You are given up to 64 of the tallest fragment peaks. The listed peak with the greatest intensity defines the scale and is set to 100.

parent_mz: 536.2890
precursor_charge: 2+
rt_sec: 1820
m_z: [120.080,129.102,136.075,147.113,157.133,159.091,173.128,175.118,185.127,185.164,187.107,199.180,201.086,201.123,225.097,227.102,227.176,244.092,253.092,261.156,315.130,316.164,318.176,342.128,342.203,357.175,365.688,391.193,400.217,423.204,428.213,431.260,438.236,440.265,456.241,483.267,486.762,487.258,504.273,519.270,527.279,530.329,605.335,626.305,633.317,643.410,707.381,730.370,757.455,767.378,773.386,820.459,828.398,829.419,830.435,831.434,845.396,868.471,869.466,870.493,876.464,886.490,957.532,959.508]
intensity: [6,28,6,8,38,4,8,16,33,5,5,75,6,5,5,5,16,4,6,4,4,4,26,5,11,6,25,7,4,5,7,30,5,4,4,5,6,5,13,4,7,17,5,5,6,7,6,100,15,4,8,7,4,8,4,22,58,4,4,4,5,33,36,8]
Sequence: LIDPELSER
Match confidence: firm, 99%
Other contenders: none close
Formula: C46H78N12O17; Calculated monoisotopic mass: 1070.5608 Da; Mass error: +2.5 ppm; Share of listed intensity explained: 44%; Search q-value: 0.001; Species: Caenorhabditis elegans
Peak annotations:
173.13 LS-CO internal
175.12 y1
199.18 a2
201.12 LS internal
227.10 PE internal
227.18 b2
342.13 DPE internal
342.20 b3
357.18 y6-NH3²⁺
365.69 y6²⁺
391.19 y3
423.20 y7²⁺
504.27 y4
527.28 prec-H2O²⁺
633.32 y5
730.37 y6
845.40 y7

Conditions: The sample was sourced from Caenorhabditis elegans. Conditions of this sample: material: embryos; treatment: heat stress (26 °C); extract: GFP-Trap immunoprecipitation. Digestion protease: trypsin. Data were collected with HCD fragmentation on Orbitrap Exploris 480.